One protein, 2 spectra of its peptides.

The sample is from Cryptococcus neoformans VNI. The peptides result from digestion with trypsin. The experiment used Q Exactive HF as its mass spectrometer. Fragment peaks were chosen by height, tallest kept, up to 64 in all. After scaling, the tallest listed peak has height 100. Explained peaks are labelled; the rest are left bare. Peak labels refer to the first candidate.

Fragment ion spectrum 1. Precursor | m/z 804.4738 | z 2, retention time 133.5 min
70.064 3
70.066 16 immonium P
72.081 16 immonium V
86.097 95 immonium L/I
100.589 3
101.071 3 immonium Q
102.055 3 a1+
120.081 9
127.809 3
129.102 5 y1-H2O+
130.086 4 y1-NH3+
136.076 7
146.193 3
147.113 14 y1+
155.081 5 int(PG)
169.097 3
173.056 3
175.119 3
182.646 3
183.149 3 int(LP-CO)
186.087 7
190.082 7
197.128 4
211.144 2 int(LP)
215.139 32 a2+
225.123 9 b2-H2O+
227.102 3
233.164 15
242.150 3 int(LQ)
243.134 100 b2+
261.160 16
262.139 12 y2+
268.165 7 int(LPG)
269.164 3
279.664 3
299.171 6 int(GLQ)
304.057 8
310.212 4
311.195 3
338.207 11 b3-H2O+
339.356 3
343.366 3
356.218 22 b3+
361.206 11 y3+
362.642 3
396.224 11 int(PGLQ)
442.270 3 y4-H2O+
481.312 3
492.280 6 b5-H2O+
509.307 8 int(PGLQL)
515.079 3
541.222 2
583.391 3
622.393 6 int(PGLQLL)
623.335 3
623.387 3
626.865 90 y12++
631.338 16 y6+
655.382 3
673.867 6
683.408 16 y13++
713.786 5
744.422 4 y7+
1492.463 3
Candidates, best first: {"EILPGLQLLGNVVDK": 0.99}

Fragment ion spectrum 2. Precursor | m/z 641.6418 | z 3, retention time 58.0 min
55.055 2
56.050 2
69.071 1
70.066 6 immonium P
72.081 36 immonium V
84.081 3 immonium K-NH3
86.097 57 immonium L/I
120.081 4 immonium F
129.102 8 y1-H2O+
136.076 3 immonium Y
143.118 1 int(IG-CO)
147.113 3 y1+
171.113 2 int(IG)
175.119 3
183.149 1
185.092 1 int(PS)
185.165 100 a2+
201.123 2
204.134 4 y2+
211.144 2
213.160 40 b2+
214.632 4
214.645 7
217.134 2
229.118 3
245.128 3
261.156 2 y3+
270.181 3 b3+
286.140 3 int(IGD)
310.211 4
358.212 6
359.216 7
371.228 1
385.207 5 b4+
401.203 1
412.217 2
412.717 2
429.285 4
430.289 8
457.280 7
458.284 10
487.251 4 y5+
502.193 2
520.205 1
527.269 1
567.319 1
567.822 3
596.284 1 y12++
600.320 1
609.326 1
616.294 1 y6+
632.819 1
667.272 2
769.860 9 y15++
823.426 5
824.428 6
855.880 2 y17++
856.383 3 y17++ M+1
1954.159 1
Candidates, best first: {"VIGDPSYFGAGKDEPEGGK": 0.99}

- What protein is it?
  Rab GDP dissociation inhibitor (CNAG_03591, J9VRB5).

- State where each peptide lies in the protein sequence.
  VIGDPSYFGAGKDEPEGGK (282-300), EILPGLQLLGNVVDK (377-391).

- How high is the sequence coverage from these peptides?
  The protein has 452 residues and they cover 34 of them (8%).